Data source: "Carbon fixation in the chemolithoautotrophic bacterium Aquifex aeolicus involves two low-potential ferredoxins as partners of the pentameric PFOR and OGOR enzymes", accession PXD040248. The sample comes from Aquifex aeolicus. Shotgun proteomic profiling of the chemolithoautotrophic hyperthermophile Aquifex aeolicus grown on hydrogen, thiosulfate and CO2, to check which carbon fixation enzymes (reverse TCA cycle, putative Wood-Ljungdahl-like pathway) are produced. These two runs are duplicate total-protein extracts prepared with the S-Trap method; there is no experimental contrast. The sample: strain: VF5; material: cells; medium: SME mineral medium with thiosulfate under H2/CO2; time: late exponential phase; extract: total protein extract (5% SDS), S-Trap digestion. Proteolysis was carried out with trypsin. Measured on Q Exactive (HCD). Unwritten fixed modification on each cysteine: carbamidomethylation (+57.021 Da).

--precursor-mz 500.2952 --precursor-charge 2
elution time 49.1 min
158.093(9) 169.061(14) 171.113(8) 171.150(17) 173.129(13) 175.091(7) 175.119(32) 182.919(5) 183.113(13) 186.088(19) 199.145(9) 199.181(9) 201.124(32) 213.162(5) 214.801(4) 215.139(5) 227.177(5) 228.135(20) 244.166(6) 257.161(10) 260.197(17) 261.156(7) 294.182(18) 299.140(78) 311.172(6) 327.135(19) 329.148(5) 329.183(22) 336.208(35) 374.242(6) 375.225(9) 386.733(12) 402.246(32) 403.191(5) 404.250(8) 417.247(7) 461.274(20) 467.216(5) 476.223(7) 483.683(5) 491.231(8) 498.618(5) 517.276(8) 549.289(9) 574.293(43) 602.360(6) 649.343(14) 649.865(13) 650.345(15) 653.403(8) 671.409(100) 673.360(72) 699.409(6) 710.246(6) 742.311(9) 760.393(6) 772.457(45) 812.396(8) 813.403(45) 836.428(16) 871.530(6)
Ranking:
* GAVTPLGTGVK	almost certain, 99%
Modified residues: none
Elemental formula: C44H78N12O14
Calculated monoisotopic mass: 998.5760 Da
Explained intensity: 28%
Bond coverage: 5 of 10
Species: Aquifex aeolicus
Neutral mass: 998.576 Da
Labelled peaks: {"228.135": "b3", "311.172": "b4-H2O", "329.183": "b4", "336.208": "y7^2", "386.733": "y8^2", "404.250": "y4", "461.274": "y5", "653.403": "y7-H2O", "671.409": "y7", "772.457": "y8", "871.530": "y9"}